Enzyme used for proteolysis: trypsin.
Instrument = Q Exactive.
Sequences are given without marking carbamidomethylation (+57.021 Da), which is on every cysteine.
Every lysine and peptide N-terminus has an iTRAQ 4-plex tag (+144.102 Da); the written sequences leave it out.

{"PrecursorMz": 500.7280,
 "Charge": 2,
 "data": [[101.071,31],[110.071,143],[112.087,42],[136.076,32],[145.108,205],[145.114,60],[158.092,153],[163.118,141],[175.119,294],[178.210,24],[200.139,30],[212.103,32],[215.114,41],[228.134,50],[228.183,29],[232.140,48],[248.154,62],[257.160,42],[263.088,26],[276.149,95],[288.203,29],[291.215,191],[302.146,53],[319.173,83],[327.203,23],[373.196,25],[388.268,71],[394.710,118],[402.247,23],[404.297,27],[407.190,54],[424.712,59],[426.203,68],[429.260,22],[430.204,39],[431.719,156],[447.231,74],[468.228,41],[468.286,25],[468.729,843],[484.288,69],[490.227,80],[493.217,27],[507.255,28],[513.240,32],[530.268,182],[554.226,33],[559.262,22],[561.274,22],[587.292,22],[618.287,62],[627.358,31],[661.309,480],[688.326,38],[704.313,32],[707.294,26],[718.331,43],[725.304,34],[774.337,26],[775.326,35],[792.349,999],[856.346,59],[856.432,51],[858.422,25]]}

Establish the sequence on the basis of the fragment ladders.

For precursor m/z 500.7280 and charge 2+: neutral mass 999.441 Da.

y-ion ladder, read starting at the C-terminus, from H2O plus a proton (19.018):
y1 175.119: +156.101 = R
y2 232.140: +57.021 = G
y3 319.173: +87.033 = S
y4 447.231: +128.058 = Q
y6 725.304: +278.073 = a gap (could be D + Y, or M + M(+15.99), in either order)
Intact peptide (MH+) less the final y ion: 275.14 = M with the terminal +144.10

b series | from N-terminus | start H+ (1.007):
b1 276.149: +275.142 = M with the terminal +144.10
b2 407.190: +131.041 = M
b3 554.226: +147.036 = M(+15.99)

The peptide matched here is MMM(ox)QSGR; its mass is calculated as 999.442 Da.

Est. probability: 95%
Matched peaks: imm(Q) 101.071 | imm(R-17) 112.087 | cleaved tag 145.108 | y_1-17 158.092 | y_1 175.119 | y_2-17 215.114 | y_2 232.140 | a_1 248.154 | b_1 276.149 | y_3-17 302.146 | y_3 319.173 | b_2 407.190 | y_4-17 430.204 | y_4 447.231 | parent-64^2 468.729 | b_3-64 490.227 | y_5-64 530.268 | b_3 554.226 | b_4-64 618.287 | y_6-64 661.309 | y_6-18 707.294 | y_6 725.304